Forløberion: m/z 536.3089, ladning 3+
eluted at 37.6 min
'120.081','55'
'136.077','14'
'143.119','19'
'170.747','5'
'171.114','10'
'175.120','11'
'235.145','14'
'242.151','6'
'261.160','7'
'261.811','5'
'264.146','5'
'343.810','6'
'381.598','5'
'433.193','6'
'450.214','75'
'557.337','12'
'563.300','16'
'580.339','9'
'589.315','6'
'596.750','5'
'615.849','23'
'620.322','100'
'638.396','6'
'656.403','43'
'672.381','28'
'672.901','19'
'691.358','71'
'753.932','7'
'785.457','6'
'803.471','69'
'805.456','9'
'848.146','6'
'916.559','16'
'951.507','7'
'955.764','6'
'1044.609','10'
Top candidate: KLESVVFLAGLGSMR
How sure: almost certain
Other candidates: none
Calculated monoisotopic mass: 1605.8912 Da
Error: +8.5 ppm
Explained intensity: 76%
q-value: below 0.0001
What each peak is: F immonium at 120.081, internal GL-CO at 143.119, internal GL at 171.114, y1 at 175.120, internal LAG at 242.151, internal FL at 261.160, y4-NH3 at 433.193, y4 at 450.214, b5 at 557.337, y5 at 563.300, y6 at 620.322, b6-H2O at 638.396, b6 at 656.403, y7 at 691.358, b7-H2O at 785.457, b7 at 803.471, b8 at 916.559, y9 at 951.507, b10 at 1044.609

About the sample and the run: Experimental condition: material: cells; genotype: wild type; treatment: electron donor: methanol; dose: 20 mM; medium: sulfate basal medium with cobalt and vitamin B12; time: mid-exponential phase. Proteins were digested with trypsin. Recorded with HCD fragmentation (instrument: Orbitrap Exploris 480).